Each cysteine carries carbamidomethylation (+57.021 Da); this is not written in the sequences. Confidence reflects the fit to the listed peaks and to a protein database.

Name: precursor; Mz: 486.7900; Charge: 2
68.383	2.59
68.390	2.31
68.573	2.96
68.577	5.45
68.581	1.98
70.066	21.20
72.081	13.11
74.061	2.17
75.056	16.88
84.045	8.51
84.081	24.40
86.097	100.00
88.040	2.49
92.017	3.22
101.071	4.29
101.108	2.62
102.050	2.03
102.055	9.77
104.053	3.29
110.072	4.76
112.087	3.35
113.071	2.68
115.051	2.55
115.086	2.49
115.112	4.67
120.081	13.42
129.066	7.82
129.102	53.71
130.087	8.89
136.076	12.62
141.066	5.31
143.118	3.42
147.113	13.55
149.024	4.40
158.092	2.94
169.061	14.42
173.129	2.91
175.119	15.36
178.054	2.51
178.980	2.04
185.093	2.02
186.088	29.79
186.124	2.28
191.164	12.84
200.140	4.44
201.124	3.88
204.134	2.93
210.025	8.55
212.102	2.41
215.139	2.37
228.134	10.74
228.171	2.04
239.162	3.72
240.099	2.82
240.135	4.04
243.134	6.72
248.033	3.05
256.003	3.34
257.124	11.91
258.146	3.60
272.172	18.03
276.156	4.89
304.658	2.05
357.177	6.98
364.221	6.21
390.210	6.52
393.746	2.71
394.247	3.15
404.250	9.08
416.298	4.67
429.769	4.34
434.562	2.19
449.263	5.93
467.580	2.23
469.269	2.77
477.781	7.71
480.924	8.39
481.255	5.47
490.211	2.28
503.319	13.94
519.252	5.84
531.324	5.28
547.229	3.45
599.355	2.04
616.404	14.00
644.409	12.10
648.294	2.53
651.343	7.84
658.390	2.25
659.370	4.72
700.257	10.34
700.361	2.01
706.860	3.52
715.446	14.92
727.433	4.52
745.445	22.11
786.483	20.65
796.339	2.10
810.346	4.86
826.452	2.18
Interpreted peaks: 147.113 y1 +K, 276.156 y2 +E, 404.250 y3 +K, 503.319 y4 +V, 616.404 y5 +I, 745.445 y6 +E, 429.769 y7(2+) +I, 115.051 b2 +GG, 228.134 b3 +I, 357.177 b4 +E, 129.102 y1-H2O, 130.087 y1-NH3, 258.146 y2-H2O, 727.433 y6-H2O, 364.221 y6-H2O(2+), 200.140 a3, 477.781 p-H2O(2+), 72.081 V immonium, 84.045 E-H2O immonium, 84.081 K-NH3 immonium, 86.097 L/I immonium, 101.108 K immonium, 102.055 E immonium
Possible identities:
  GGIEIVKEK [0.99]
Modified residues: none
Elemental formula: C43H77N11O14
Precursor mass error: +0.3 ppm
Explained intensity: 44%
From protein: Serine/threonine-protein kinase PRP4 homolog (PRP4K, Q13523)
Location: 203-211
Protein's organism: Homo sapiens
Measured neutral mass: 971.565 Da
Residues whose order the peaks leave open: none
Probable co-eluting peptide: GQAALDRLK [z=2] - 186.088 b2, 257.124 b3, 416.298 y3, 531.324 y4, 644.409 y5, 715.446 y6, 786.483 y7

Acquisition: Organisms in this study: Homo sapiens and Mus musculus. Protease: trypsin. Mass spectrometer used: Q Exactive.